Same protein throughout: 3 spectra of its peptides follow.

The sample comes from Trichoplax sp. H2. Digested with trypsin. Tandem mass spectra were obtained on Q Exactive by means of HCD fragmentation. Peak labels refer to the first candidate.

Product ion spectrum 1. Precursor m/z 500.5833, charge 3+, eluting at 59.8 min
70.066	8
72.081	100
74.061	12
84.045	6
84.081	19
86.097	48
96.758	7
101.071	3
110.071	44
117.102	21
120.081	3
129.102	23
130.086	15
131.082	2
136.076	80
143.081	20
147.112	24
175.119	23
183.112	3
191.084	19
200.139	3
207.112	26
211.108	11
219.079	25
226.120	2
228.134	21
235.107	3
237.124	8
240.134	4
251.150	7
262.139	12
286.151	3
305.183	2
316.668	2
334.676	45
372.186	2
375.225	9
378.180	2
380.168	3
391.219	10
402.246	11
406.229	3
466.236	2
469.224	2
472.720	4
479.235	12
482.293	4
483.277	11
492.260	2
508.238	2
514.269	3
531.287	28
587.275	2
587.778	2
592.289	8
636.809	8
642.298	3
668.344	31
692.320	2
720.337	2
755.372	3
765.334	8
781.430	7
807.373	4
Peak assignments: [(147.112, "y1 +K"), (74.061, "y1²⁺"), (262.139, "y2 +D"), (375.225, "y3 +I"), (720.337, "y6 +TED"), (807.373, "y7 +S"), (472.720, "y8²⁺ +H"), (508.238, "y9²⁺ +A"), (587.275, "y11²⁺ +SA"), (636.809, "y12²⁺ +V"), (228.134, "b2 +VQ"), (129.102, "y1-H2O"), (130.086, "y1-NH3"), (692.320, "y13-NH3²⁺"), (211.108, "b2-NH3"), (200.139, "a2"), (72.081, "imm(V)"), (84.045, "imm(E-H2O)"), (84.081, "imm(K-NH3)"), (86.097, "imm(L/I)"), (101.071, "imm(Q)"), (110.071, "imm(H)"), (587.778, "y11²⁺ M+1")]
Peptide: VQVSAAHSTEDIDK
Probability: 99%
Likely interfering peptide: SMIHELNR, 2+, precursor 500.25. Ions: y1 175.119, b2 219.079, y3 402.246, b4 469.224, y4 531.287, y5 668.344, y6 781.430

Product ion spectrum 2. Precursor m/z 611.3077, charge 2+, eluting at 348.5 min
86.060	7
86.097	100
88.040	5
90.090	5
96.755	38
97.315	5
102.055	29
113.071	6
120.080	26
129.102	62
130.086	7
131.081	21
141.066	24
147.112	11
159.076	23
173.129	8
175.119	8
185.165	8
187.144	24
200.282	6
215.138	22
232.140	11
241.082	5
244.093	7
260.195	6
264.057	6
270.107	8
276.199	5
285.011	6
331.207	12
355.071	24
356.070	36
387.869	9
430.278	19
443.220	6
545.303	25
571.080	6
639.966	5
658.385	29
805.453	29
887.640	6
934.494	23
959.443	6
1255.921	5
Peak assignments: [(175.119, "y1 +R"), (232.140, "y2 +G"), (331.207, "y3 +V"), (430.278, "y4 +V"), (545.303, "y5 +D"), (658.385, "y6 +L"), (805.453, "y7 +F"), (934.494, "y8 +E"), (159.076, "b2 +GT"), (141.066, "b2-H2O"), (270.107, "b3-H2O"), (131.081, "a2"), (86.097, "imm(L/I)"), (88.040, "imm(D)"), (102.055, "imm(E)"), (120.080, "imm(F)")]
Peptide: GTEEFLDVVGR
Probability: 99%

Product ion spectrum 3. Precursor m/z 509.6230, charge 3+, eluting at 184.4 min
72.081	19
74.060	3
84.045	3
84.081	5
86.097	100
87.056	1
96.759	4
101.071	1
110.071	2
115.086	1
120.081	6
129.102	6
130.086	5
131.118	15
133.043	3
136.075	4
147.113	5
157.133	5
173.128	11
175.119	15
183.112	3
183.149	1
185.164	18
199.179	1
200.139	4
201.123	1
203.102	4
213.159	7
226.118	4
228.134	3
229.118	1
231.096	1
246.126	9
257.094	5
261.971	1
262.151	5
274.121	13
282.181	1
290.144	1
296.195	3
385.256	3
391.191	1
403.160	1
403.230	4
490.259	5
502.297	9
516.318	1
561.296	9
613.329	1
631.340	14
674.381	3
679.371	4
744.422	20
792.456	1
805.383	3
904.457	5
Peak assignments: [(175.119, "y1 +R"), (262.151, "y2 +S"), (391.191, "y3 +E"), (490.259, "y4 +V"), (561.296, "y5 +A"), (674.381, "y6 +I"), (213.159, "b2 +VI"), (296.195, "b3-H2O"), (185.164, "a2"), (201.123, "internal VE-CO"), (203.102, "internal TT"), (226.118, "internal PQ"), (229.118, "internal VE"), (72.081, "imm(V)"), (74.060, "imm(T)"), (84.045, "imm(E-H2O)"), (86.097, "imm(L/I)"), (101.071, "imm(Q)")]
Peptide: VITTPQAAAIAVESR
Probability: 99%
Likely interfering peptide: IC(cam)LEVLDR, 2+, precursor 509.27. Ions: b2 274.121, y2 290.144, y3 403.230, y4 502.297, y5 631.340, y6 744.422, y7 904.457

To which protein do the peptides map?
2-amino-3-ketobutyrate coenzyme A ligase, mitochondrial (TRIADDRAFT_19375, B3RKQ9, Trichoplax adhaerens).

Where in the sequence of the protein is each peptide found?
VITTPQAAAIAVESR (16-30), GTEEFLDVVGR (212-222), VQVSAAHSTEDIDK (357-370).

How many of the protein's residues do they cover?
The peptides include 40 of the 386 residues of the protein (10%).